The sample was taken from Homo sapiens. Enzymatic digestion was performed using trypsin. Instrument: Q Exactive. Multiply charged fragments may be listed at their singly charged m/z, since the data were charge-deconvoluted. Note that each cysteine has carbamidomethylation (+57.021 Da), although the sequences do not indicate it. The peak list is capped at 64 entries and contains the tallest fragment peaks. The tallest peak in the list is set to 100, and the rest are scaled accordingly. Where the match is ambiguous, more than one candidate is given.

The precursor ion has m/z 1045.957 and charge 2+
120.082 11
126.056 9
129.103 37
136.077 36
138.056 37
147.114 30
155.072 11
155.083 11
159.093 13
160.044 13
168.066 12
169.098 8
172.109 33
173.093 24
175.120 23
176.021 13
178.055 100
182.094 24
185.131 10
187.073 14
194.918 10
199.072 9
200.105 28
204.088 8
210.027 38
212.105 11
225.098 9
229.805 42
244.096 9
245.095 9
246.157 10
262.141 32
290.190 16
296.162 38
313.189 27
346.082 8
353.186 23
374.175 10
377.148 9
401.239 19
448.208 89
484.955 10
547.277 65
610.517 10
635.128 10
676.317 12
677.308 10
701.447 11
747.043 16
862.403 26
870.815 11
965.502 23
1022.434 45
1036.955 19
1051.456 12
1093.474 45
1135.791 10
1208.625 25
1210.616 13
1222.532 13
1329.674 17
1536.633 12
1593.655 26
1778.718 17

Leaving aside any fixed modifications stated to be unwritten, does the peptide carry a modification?
No.

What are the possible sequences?
QALGQGGEEQACWEVGEDK (confidence 0.99)

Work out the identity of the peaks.
129.103 y1-H2O, 147.114 y1, 159.093 W immonium, 172.109 a2, 182.094 b2-H2O, 185.131 internal-AL, 187.073 internal-GE, 200.105 b2, 244.096 internal-GGE, 262.141 y2, 296.162 b3-NH3, 313.189 b3, 353.186 b4-NH3, 448.208 y4, 547.277 y5, 676.317 y6, 862.403 y7, 1022.434 y8, 1036.955 prec-H2O²⁺, 1093.474 y9, 1536.633 y13, 1593.655 y14

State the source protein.
Rho GTPase-activating protein 30 (ARHGAP30, Q7Z6I6), residues 643 to 661.

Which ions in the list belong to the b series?
b2 and b3.

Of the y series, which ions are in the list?
y1, y2, y4, y5, y6, y7, y8, y9, y13 and y14.

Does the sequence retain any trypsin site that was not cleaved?
It has none.